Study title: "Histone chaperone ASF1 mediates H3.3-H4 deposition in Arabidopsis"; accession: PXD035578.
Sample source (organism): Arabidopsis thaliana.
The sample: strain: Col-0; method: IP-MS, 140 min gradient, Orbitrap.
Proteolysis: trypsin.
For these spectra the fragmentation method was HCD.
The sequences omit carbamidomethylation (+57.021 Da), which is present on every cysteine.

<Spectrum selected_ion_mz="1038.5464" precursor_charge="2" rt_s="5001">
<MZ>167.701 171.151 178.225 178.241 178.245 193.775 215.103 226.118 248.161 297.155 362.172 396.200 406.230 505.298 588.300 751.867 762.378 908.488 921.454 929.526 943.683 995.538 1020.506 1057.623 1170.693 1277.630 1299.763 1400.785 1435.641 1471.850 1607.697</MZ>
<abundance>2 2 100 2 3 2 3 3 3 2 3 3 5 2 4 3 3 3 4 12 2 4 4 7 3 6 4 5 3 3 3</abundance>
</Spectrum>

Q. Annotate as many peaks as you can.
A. 248.161 (y2), 406.230 (y4), 505.298 (y5), 929.526 (y9), 1057.623 (y10), 1299.763 (y12), 1400.785 (y13), 1471.850 (y14), 215.103 (b2), 362.172 (b3)

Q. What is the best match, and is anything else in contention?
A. VDFENATEIKPEVVVSATK (prob. 99%)

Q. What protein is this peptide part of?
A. F9H16.4 protein (F9H16.4, Q9SYP0), residues 16 to 34; the same sequence is also encoded elsewhere (other genes: 5).

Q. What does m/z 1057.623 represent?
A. The signal at m/z 1057.623 corresponds to y10, namely the last 10 residues (KPEVVVSATK), charge 1+.

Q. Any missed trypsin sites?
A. Zero missed sites.

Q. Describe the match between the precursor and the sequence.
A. Error -0.2 ppm vs. calculated m/z 1038.5466.